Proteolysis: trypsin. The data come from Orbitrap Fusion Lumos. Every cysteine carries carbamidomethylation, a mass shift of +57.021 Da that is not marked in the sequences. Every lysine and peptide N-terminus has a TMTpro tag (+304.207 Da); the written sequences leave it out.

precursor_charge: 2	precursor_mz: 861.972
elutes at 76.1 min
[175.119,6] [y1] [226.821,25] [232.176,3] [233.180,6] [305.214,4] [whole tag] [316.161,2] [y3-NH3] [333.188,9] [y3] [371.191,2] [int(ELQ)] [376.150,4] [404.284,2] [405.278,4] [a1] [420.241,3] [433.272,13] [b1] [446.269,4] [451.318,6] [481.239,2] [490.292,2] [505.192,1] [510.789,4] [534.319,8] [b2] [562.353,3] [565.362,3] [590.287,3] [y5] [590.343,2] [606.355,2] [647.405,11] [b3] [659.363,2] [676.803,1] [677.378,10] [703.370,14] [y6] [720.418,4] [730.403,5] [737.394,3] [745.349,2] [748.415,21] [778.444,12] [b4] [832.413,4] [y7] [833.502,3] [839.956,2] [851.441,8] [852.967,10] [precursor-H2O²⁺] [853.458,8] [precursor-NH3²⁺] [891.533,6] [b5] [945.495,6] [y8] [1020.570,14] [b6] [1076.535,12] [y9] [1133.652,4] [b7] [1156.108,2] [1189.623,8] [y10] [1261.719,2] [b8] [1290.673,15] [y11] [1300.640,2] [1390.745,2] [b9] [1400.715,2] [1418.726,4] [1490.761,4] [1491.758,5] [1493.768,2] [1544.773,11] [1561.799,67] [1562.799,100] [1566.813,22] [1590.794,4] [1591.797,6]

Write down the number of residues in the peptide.
Length: 12 residues.

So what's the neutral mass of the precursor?
1721.929 Da, found by subtracting 1.00728 from the m/z and multiplying the difference by 2.

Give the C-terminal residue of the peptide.
It is arginine (R).

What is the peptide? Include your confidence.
{"QTLMLELQEASR": "confident"}

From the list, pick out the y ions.
y1, y3, y5, y6, y7, y8, y9, y10 and y11.

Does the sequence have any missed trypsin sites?
Count: 0.